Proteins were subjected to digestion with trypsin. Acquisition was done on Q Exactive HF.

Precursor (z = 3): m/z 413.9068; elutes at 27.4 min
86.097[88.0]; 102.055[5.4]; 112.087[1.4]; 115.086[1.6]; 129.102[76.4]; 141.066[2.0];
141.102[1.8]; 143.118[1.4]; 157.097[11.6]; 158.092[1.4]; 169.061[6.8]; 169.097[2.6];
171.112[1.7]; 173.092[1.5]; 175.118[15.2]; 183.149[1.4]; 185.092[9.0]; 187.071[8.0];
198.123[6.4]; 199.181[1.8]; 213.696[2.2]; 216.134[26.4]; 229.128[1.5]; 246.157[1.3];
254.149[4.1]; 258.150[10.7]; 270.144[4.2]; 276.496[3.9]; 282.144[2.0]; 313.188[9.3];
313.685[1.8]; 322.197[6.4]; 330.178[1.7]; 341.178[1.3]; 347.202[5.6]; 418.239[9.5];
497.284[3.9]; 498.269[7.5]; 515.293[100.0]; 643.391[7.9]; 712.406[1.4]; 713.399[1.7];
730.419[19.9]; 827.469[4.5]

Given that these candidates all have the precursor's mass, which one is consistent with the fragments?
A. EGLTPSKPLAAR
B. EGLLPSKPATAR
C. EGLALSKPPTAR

Answer: B

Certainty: 99%
Fragment annotation:
- 515.293: y5
- 86.097: imm L/I
- 216.134: internal-SK
- 730.419: y7
- 175.118: y1
- 157.097: internal-PS-CO
- 258.150: y5^2
- 418.239: y4
- 313.188: y6-H2O^2
- 185.092: internal-PS
- 187.071: b2
- 643.391: y6
- 498.269: y5-NH3
- 169.061: b2-H2O
- 198.123: internal-SK-H2O
- 322.197: y6^2
- 347.202: y3
- 102.055: a1
- 827.469: y8
- 270.144: internal-PAT
- 497.284: y5-H2O
- 169.097: internal-PA
- 282.144: b3-H2O
- 141.102: internal-PA-CO
- 313.685: y6-NH3^2
- 713.399: y7-NH3
- 330.178: y3-NH3
- 171.112: internal-GL
- 173.092: internal-AT
- 229.128: y2-NH3
- 158.092: y1-NH3
- 712.406: y7-H2O
- 112.087: imm R-NH3
- 143.118: internal-GL-CO
- 341.178: internal-PATA
- 246.157: y2